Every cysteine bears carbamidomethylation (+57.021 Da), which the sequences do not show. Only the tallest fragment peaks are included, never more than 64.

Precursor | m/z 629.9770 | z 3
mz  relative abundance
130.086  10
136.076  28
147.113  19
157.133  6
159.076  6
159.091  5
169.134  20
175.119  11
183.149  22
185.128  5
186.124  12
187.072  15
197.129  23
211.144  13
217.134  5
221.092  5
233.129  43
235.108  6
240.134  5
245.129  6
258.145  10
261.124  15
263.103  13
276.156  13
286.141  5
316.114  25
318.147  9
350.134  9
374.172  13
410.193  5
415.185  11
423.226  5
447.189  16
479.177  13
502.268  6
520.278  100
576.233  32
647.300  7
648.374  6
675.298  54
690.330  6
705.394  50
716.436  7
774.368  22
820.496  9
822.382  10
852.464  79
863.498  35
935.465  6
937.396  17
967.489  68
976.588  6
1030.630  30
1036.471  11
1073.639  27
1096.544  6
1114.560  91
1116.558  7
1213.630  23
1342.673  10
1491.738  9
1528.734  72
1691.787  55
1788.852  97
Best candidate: VPYGEEVFDFGKPFEK
Match probability: 99%
Mods: none | Molecular formula: C91H126N18O26 | Theoretical neutral mass: 1886.9091 Da | Backbone bonds with an ion: 14 of 15 | From protein: Lysine--tRNA ligase (lysS, A0A6S5JWU2) | Location: 311-326 | Protein's organism: Enterobacter cloacae | Observed mass: 1886.909 Da | Order not shown by the fragments: G4-E5
Labelled peaks:
- y1-NH3, 130.09
- Y immonium, 136.08
- y1, 147.11
- internal GE-CO, 159.08
- a2, 169.13
- internal GK, 186.12
- internal GE, 187.07
- b2, 197.13
- internal PF-CO, 217.13
- internal YG, 221.09
- internal PY-CO, 233.13
- internal FD-CO, 235.11
- internal PF, 245.13
- y2-H2O, 258.15
- internal PY, 261.12
- internal FD, 263.10
- y2, 276.16
- internal GEE, 316.11
- internal PYG, 318.15
- internal YGE, 350.13
- internal PFE, 374.17
- internal GEEV, 415.19
- y3, 423.23
- internal PYGE, 447.19
- internal YGEE, 479.18
- y4-H2O, 502.27
- y4, 520.28
- internal PYGEE, 576.23
- a6, 647.30
- y5, 648.37
- b6, 675.30
- y6, 705.39
- b7, 774.37
- y7, 852.46
- y8, 967.49
- b9, 1036.47
- y9-H2O, 1096.54
- y9, 1114.56
- y10, 1213.63
- y11, 1342.67
- y13, 1528.73
- y14, 1691.79
- y15, 1788.85

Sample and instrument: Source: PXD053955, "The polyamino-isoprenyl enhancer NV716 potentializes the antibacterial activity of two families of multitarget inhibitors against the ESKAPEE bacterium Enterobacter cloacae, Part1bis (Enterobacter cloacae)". The biological material was derived from Enterobacter cloacae. For digestion, trypsin was used. Recorded on Q Exactive Plus. The software merged each recognised isotope cluster into one peak at charge 1.